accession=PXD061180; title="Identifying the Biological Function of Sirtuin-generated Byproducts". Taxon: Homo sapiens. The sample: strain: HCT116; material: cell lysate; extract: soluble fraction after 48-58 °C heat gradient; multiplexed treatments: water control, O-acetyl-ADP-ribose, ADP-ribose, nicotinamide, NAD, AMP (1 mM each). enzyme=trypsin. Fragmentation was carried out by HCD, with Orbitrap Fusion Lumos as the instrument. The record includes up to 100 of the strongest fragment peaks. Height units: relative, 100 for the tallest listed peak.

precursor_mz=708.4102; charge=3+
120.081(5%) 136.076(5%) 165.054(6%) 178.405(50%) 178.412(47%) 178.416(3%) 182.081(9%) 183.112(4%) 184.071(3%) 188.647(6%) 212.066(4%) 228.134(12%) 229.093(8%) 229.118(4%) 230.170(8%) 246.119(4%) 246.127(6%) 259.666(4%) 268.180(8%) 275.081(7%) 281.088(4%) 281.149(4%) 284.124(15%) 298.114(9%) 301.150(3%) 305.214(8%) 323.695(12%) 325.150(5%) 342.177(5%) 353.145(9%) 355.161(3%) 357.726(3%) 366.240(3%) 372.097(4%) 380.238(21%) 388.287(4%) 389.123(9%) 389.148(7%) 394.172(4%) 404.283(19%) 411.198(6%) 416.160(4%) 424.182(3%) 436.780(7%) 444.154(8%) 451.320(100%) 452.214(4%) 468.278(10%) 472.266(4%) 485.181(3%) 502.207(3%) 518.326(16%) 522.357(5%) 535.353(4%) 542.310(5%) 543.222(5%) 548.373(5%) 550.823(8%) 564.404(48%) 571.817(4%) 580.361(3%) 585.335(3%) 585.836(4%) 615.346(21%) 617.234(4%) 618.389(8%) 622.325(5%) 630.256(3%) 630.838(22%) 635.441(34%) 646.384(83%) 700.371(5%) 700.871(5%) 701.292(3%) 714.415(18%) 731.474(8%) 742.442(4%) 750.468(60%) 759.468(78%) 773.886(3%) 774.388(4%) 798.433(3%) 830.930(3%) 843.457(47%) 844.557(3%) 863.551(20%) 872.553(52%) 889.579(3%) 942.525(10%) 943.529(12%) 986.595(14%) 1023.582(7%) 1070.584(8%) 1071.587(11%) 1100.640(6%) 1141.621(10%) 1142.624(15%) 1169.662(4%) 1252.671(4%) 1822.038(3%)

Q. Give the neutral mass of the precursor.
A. 2122.209 Da. Working: subtract the proton mass 1.00728 from the m/z, then multiply by 3.

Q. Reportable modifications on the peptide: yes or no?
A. Yes, specifically a TMTpro tag on the N-terminus, carbamidomethylation on C8 and a TMTpro tag on K13.

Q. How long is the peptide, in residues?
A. Number of residues: 13.

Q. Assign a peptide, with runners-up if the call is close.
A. (tmtpro)-VNQIINNC(cam)IDALK(tmtpro), probability 99%

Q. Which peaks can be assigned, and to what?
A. int IN at 228.134, int NN at 229.093, int ID at 229.118, int NC(cam) at 275.081, cleaved tag at 305.214, int INN at 342.177, int NNC(cam) at 389.123, int C(cam)ID at 389.148, b1 at 404.283, y1 at 451.320, int INNC(cam) at 502.207, b2 at 518.326, y2 at 564.404, a3 at 618.389, y3 at 635.441, b3 at 646.384, a4 at 731.474, b4-NH3 at 742.442, y4 at 750.468, b4 at 759.468, a5 at 844.557, y5 at 863.551, b5 at 872.553, b6 at 986.595, y6 at 1023.582, b7 at 1100.640

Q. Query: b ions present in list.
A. b1, b2, b3, b4, b5, b6 and b7.

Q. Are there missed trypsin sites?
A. Zero missed sites.